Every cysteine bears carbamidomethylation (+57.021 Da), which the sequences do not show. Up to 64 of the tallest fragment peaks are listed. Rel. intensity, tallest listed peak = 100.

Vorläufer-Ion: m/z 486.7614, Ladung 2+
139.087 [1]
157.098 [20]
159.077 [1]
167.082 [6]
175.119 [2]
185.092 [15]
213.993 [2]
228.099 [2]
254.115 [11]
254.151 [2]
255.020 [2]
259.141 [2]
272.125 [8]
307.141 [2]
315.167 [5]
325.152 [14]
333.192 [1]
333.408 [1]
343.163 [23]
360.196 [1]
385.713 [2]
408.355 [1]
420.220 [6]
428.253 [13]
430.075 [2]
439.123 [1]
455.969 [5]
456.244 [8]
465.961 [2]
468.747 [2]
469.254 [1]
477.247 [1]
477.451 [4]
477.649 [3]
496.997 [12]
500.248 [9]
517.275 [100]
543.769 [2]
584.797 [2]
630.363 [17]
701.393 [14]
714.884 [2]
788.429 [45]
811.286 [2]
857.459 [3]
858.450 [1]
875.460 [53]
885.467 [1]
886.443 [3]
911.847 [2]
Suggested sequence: PSSALPSGTR
Certainty: 0.99
Close rivals: none close
Calculated monoisotopic mass: 971.5036 Da
Error: +4.8 ppm
Intensity explained: 86%
From protein: TIR domain-containing adapter molecule 1 (TICAM1, Q8IUC6)
Peak identities:
ion	m/z
y1	175.119
y3	333.192
y4	420.220
y5	517.275
y5++	259.141
y6	630.363
y7	701.393
y8	788.429
y9	875.460
b2	185.092
b3	272.125
b4	343.163
b5	456.244
y5-NH3	500.248
y8-H2O++	385.713
y9-H2O	857.459
b2-H2O	167.082
b3-H2O	254.115
b4-H2O	325.152
a2	157.098
a4	315.167
a5	428.253
int SA	159.077

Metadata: Taxon: Homo sapiens. MS/MS fragmentation: HCD.